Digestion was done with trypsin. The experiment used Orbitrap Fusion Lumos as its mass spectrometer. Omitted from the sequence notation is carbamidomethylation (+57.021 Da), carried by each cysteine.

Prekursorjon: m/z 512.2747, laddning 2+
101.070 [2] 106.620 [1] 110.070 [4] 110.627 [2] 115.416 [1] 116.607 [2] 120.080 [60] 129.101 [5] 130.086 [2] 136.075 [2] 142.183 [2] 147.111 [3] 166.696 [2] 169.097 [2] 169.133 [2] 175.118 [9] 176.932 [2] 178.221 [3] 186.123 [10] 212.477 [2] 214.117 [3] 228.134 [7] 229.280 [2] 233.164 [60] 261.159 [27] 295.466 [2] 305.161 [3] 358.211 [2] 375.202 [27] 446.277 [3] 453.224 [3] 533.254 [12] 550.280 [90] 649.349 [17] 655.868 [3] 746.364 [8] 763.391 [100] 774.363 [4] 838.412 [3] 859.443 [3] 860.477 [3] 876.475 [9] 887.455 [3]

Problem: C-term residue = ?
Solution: R (arginine).

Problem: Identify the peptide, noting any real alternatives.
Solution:
- FLNVPMFR	secure

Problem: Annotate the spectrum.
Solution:
120.080	imm(F)
175.118	y1
186.123	internal-NV-CO
214.117	internal-NV
228.134	internal-LN
233.164	a2
261.159	b2
305.161	y2-NH3
375.202	b3
453.224	y3
533.254	y4-NH3
550.280	y4
649.349	y5
746.364	y6-NH3
763.391	y6
859.443	y7-NH3
876.475	y7

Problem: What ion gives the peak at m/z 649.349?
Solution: The peak at m/z 649.349 comes from y5, that is, the last 5 residues (VPMFR), charge 1+.

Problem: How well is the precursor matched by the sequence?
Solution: Referenced to the computed m/z of 512.2759, the error is -2.3 ppm.

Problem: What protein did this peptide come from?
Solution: Exportin-1 (XPO1, O14980), residues 254 to 261.